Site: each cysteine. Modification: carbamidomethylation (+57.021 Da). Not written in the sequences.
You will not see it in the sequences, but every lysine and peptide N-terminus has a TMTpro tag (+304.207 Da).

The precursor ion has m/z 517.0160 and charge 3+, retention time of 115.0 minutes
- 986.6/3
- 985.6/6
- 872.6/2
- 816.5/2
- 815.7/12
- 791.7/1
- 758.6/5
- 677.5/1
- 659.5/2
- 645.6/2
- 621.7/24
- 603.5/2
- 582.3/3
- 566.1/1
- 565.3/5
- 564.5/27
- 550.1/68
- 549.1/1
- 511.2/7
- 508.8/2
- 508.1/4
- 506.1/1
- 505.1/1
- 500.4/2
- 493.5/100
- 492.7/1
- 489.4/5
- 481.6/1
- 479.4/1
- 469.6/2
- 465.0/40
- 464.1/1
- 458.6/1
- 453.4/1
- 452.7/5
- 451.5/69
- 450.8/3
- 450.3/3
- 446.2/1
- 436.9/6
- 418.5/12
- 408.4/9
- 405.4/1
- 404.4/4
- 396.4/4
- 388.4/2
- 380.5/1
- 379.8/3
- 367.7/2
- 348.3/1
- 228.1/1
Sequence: LGLGLGLGLK
Match probability: 99%
Calculated monoisotopic mass: 1548.0260 Da
Source protein: RNA-binding protein 42 (Rbm42, Q91V81)
Residues: 235-244
Termini: one end was not made by the enzyme
Peaks accounted for: 379.8 -> b5^2; 396.4 -> y5^2; 408.4 -> b6^2; 418.5 -> b1; 451.5 -> y1; 465.0 -> b7^2; 493.5 -> b8^2; 511.2 -> precursor-18^3; 550.1 -> b9^2; 564.5 -> y2; 603.5 -> y3-18; 621.7 -> y3; 645.6 -> b4; 758.6 -> b5; 791.7 -> y5; 815.7 -> b6; 816.5 -> b6+i; 985.6 -> b8; 986.6 -> b8+i

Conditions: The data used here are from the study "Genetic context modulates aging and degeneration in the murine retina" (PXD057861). The sample originates from Mus musculus. Recorded for this sample: material: retina; mixed conditions: nine mouse strains at 4, 12 and 18 months, both sexes, plus pooled carrier channel. Digestion: trypsin. Peptides were fragmented with CID and the spectra were recorded on Orbitrap Eclipse. Low-resolution MS/MS; allow 0.5 m/z on fragment masses.